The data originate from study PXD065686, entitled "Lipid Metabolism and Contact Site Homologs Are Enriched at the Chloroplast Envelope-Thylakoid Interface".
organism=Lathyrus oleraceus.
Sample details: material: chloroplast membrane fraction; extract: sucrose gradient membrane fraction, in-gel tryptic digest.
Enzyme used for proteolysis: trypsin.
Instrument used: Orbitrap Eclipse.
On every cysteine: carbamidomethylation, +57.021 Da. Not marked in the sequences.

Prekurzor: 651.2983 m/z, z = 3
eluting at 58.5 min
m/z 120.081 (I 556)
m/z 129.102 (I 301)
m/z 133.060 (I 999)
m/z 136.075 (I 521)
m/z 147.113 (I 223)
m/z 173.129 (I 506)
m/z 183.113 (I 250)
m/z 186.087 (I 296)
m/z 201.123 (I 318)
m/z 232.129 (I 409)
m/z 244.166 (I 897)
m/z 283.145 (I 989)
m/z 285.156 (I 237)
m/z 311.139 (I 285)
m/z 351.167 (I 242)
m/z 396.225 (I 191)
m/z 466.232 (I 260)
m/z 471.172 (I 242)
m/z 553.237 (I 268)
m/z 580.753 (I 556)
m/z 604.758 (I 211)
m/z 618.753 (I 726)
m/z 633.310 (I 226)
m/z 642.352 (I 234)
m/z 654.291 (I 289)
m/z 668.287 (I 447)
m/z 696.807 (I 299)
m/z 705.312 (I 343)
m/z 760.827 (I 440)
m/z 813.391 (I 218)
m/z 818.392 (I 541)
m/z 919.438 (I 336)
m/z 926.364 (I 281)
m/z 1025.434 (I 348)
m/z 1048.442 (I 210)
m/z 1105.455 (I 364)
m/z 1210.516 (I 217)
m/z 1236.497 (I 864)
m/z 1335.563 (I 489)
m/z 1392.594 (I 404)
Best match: FYCSPHQGAGMVGQVTVN
Match probability: 99%
Modified residues: only the fixed ones | Calculated monoisotopic mass: 1950.8717 Da | Error: +0.7 ppm | Share of listed intensity explained: 63% | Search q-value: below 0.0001 | Protein match: Plastocyanin, chloroplastic (PETE, P16002) | Location: 151-168 | Neutral mass: 1950.873 Da | Order not fixed by the main ion series: F1-Y2, S4-A9, V15-T16
Ion assignments: {"Imm-F": 120.081, "y1": 133.060, "Imm-Y": 136.075, "VT-CO internal": 173.129, "VT-H2O internal": 183.113, "QG internal": 186.087, "VT internal": 201.123, "y2": 232.129, "a2": 283.145, "VGQ internal": 285.156, "b2": 311.139, "b3": 471.172, "b10^2+": 553.237, "b11^2+": 618.753, "b12^2+": 668.287, "b13^2+": 696.807, "b14^2+": 760.827, "b9": 1048.442, "b10": 1105.455, "b11": 1236.497, "b12": 1335.563, "b13": 1392.594}